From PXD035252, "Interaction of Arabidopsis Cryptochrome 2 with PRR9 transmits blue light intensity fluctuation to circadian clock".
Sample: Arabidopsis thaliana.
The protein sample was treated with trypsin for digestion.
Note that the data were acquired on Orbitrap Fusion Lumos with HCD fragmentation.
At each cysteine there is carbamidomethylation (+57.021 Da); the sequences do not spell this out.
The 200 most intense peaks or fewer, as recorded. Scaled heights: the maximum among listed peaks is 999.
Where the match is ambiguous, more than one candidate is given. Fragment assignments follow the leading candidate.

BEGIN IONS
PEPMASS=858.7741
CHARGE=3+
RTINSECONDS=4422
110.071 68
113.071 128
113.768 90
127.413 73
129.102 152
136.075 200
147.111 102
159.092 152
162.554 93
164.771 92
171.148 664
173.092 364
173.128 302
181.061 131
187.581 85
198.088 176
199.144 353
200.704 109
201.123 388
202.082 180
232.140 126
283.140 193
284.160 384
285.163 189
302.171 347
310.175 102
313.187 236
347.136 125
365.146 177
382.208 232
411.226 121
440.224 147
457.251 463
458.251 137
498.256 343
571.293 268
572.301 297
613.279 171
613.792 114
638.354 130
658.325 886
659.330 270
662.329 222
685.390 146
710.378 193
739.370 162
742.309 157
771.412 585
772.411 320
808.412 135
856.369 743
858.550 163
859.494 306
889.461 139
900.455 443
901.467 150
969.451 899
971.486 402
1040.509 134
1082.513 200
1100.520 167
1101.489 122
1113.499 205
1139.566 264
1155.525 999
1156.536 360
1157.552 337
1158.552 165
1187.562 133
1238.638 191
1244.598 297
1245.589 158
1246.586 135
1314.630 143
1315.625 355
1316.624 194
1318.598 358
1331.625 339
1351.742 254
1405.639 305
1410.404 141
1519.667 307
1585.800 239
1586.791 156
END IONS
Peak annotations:
232.140	y2
457.251	y4
571.293	y5
658.325	y6
771.412	y7
900.455	y8
971.486	y9
1100.520	y10
1244.598	y12
1331.625	y13
201.123	b2
685.390	b6
440.224	y4-NH3
1082.513	y10-H2O
1139.566	y11-H2O
613.792	y12-H2O^2+
1585.800	b16-H2O
173.128	a2
283.140	internal PQG
284.160	internal SIT-H2O
302.171	internal SIT
458.251	y4 isotope
659.330	y6 isotope
772.411	y7 isotope
1586.791	b16-H2O isotope
Best hit: ISLKDQSITGSLSSGEAEISNPQGR
Estimated confidence: secure
Calculated monoisotopic mass: 2573.2933 Da
Cleavages seen: 12 of 24
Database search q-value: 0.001
Neutral mass: 2573.300 Da
Order not shown by the fragments: I1-S2, L3-Q6, S7-L12, S14-G15, P22-Q23, G24-R25
Probably mixed in: VVNSYWLNEDSTYK/2 at m/z 859.41, with y1 147.111, b2 199.144, y2 310.175, b3 313.187, y3 411.226, y4 498.256, y5 613.279, y7 856.369, y8 969.451, y9 1155.525, y10 1318.598, y12 1519.667